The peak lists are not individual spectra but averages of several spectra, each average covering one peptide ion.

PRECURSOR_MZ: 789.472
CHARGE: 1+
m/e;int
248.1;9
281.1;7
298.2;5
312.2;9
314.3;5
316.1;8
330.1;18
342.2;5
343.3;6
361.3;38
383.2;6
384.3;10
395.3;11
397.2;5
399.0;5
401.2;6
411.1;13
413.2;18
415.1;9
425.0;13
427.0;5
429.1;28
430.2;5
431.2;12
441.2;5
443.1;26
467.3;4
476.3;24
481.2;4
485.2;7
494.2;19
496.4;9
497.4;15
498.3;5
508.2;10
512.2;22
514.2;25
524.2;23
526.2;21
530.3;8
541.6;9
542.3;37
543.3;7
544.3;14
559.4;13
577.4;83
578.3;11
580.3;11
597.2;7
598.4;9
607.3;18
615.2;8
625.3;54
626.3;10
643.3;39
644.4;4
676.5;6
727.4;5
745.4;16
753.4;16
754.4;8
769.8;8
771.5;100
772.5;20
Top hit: LVTDLTK
Probability: 99%
Formula: C35H64N8O12; Calculated monoisotopic mass: 788.4644 Da; Bonds covered: 5 of 6; Protein match: Albumin (ALB, P02768); Order not shown by the fragments: L1-V2
Assignments: 771.5 is precursor-H2O, 577.4 is y5, 625.3 is b6-H2O, 643.3 is b6, 361.3 is y3, 542.3 is b5, 429.1 is b4, 476.3 is y4, 524.2 is b5-H2O, 559.4 is y5-H2O, 411.1 is b4-H2O, 578.3 is y5 isotope, 626.3 is b6-H2O isotope, 248.1 is y2, 543.3 is b5 isotope, 430.2 is b4 isotope, 644.4 is b6 isotope

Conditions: Biological source: Homo sapiens. Ion dissociation was performed by CID. MS2 resolution: low (0.5 m/z tolerance).